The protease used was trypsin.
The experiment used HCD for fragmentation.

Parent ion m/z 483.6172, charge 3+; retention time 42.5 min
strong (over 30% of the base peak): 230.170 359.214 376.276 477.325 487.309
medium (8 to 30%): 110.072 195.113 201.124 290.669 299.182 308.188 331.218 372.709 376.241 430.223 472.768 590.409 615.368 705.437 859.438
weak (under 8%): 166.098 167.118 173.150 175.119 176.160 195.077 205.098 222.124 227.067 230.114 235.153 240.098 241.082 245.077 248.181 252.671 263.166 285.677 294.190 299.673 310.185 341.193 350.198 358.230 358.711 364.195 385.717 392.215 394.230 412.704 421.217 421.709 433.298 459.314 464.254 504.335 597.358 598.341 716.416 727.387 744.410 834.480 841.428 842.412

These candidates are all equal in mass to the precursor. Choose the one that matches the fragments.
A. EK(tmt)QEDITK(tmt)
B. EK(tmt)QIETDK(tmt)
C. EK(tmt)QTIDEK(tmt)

Option A.

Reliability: 99%
Annotation: 376.276 y1, 477.325 y2, 590.409 y3, 705.437 y4, 834.480 y5, 487.309 b2, 615.368 b3, 308.188 b3(2+), 744.410 b4, 372.709 b4(2+), 859.438 b5, 430.223 b5(2+), 472.768 y6-H2O(2+), 235.153 b2-H2O(2+), 597.358 b3-H2O, 598.341 b3-NH3, 299.182 b3-H2O(2+), 299.673 b3-NH3(2+), 727.387 b4-NH3, 364.195 b4-NH3(2+), 841.428 b5-H2O, 842.412 b5-NH3, 421.217 b5-H2O(2+), 421.709 b5-NH3(2+), 459.314 a2, 716.416 a4, 227.067 ED-H2O internal, 245.077 ED internal, 230.170 tag ion